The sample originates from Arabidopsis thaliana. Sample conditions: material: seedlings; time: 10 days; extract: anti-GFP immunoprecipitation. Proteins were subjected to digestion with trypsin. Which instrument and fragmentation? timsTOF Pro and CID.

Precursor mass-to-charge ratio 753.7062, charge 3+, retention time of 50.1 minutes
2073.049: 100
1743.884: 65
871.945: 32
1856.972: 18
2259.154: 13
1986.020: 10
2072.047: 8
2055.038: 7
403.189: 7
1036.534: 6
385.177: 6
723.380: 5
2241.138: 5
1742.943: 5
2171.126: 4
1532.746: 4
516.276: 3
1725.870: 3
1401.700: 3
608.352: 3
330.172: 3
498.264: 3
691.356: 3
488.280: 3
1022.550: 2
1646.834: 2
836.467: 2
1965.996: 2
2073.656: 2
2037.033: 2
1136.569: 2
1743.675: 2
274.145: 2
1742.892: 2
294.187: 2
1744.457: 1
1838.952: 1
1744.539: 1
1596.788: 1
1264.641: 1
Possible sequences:
- SVSELPIMHQDWLN(+0.98)GKEFK (0.98)
Calculated monoisotopic mass: 2258.1042 Da
Backbone bonds with an ion: 10 of 18
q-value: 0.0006
Peak annotations:
mz,ion
294.19,y2
608.35,y5
723.38,y6
836.47,y7
1022.55,y8
1646.83,y13
1743.88,y14
1856.97,y15
1986.02,y16
2073.05,y17
274.15,b3
403.19,b4
516.28,b5
1725.87,y14-18
1838.95,y15-18
2055.04,y17-18
385.18,b4-18
498.26,b5-18
488.28,a5
2259.15,precursor
330.17,int(SEL)